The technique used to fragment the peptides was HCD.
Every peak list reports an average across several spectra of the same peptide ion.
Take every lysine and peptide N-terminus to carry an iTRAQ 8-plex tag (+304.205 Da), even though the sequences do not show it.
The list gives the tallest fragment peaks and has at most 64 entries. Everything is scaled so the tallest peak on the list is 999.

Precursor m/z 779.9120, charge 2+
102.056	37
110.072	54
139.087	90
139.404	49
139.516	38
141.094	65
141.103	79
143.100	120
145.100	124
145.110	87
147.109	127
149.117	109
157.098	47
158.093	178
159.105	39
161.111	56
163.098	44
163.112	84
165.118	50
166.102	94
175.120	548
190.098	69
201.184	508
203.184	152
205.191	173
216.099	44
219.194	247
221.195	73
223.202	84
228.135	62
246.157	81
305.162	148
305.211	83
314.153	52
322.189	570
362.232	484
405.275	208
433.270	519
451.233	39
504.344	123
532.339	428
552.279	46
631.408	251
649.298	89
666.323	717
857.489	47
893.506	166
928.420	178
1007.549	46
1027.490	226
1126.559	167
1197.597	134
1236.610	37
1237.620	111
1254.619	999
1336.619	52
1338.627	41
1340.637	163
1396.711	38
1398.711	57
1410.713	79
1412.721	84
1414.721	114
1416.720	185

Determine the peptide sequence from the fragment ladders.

The precursor at m/z 779.9120 with charge 2+ has a neutral mass of 1557.809 Da.

y series | from C-terminus | start H2O + H+ (19.018):
y1 175.120: +156.102 = R
y2 322.189: +147.069 = F
y3 451.233: +129.044 = E
y4 552.279: +101.046 = T
y5 666.323: +114.044 = N
y7 928.420: +262.097 = perhaps D + F, or M + M (order unknown)
y8 1027.490: +99.070 = V
y9 1126.559: +99.069 = V
y10 1197.597: +71.038 = A
Step from the final y ion to the whole peptide (MH+): 361.22 = G with the terminal +304.21

b ions read from the N-terminal end; the starting point is a proton (1.007):
b1 362.232: +361.225 = G with the terminal +304.21
b2 433.270: +71.038 = A
b3 532.339: +99.069 = V
b4 631.408: +99.069 = V
b6 893.506: +262.098 = perhaps D + F, or M + M (order unknown)
b7 1007.549: +114.043 = N

The steps fix GAVV[gap 262.098]NTEFR, where a mass stands for residues that they leave open.

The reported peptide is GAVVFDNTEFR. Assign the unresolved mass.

- FD: calculated 262.095, observed 262.098
Calculated mass 1557.809 Da; observed 1557.809 Da.

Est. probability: 0.99
Fragment assignments:
- y_1, 175.120
- y_2, 322.189
- y_3, 451.233
- y_4, 552.279
- y_5, 666.323
- y_7, 928.420
- y_8, 1027.490
- y_9, 1126.559
- y_10, 1197.597
- b_1, 362.232
- b_2, 433.270
- b_3, 532.339
- b_4, 631.408
- b_6, 893.506
- b_7, 1007.549
- y_1-17, 158.093
- y_2-17, 305.162
- y_5-17, 649.298
- a_2, 405.275
- a_3, 504.344
- internal NT, 216.099
- Imm-E, 102.056
- tag ion, 305.211